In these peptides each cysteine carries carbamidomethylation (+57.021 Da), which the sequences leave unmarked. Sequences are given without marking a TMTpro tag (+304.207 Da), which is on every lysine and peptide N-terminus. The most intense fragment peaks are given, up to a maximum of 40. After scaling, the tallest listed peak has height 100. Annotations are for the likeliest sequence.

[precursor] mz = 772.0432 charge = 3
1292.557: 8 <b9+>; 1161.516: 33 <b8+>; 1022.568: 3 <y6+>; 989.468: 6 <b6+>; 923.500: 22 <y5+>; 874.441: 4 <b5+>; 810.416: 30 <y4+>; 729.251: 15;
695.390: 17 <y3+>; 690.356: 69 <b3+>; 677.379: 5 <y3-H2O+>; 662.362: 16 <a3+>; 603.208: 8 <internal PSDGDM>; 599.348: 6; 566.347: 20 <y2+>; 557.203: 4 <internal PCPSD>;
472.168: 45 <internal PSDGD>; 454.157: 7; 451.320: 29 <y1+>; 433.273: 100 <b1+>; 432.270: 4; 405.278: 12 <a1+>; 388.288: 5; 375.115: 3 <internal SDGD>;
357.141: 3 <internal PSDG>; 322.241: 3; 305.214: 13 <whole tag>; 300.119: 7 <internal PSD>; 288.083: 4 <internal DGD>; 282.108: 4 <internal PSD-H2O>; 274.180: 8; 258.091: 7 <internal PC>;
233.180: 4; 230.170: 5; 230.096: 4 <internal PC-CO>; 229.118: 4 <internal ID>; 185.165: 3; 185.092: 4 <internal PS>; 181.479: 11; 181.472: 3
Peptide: QPCPSDGDMVIDEDK
Chance of being right: 99%
Lower-ranked matches: none
Mods: only the fixed ones
Calculated mass: 2313.1114 Da
Precursor mass error: -1.6 ppm
Cleavages seen: 11 of 14
From protein: PC4 and SFRS1-interacting protein (Psip1, Q99JF8)
Location: 201-215
Protein's organism: Mus musculus
Residues whose order the peaks leave open: P2-C3, P4-S5, G7-D8

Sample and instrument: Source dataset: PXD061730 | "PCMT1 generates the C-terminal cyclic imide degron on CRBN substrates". The study covers Homo sapiens and Mus musculus. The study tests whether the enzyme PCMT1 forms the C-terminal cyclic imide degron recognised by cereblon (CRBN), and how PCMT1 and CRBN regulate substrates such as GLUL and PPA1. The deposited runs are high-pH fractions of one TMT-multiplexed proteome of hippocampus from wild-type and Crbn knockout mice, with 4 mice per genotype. Recorded for this sample: run type: fraction series; material: hippocampus; tmt channels: wild type and Crbn knockout mice (4 each); fraction: 4. Proteolysis was carried out with trypsin. Which instrument and fragmentation? Orbitrap Eclipse and HCD.